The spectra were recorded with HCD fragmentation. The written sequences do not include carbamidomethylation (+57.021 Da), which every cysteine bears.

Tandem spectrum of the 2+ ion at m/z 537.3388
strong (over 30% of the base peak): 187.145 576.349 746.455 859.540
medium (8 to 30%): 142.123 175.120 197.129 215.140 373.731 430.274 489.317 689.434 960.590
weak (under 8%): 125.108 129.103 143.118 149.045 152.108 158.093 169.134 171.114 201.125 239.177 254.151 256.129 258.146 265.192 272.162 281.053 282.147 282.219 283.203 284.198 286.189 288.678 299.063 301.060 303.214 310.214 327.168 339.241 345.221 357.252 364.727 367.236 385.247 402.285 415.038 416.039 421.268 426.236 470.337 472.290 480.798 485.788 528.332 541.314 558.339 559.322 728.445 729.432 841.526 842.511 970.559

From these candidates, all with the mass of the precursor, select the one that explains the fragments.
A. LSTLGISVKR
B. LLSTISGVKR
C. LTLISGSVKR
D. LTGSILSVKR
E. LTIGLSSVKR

E fits best.

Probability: 99%
Matched peaks: 143.118 = internal IG-CO, 158.093 = y1-NH3, 171.114 = internal IG, 175.120 = y1, 187.145 = a2, 197.129 = b2-H2O, 201.125 = internal LS, 215.140 = b2, 254.151 = internal TIG-H2O, 258.146 = internal GLS, 272.162 = internal TIG, 284.198 = internal IGL, 286.189 = y2-NH3, 288.678 = y5(2+), 303.214 = y2, 310.214 = b3-H2O, 345.221 = y6(2+), 357.252 = a4, 364.727 = y7-H2O(2+), 367.236 = b4-H2O, 373.731 = y7(2+), 385.247 = b4, 402.285 = y3, 421.268 = y8-H2O(2+), 430.274 = y8(2+), 472.290 = y4-NH3, 480.798 = y9(2+), 489.317 = y4, 528.332 = p-H2O(2+), 558.339 = y5-H2O, 559.322 = y5-NH3, 576.349 = y5, 689.434 = y6, 728.445 = y7-H2O, 729.432 = y7-NH3, 746.455 = y7, 841.526 = y8-H2O, 842.511 = y8-NH3, 859.540 = y8, 960.590 = y9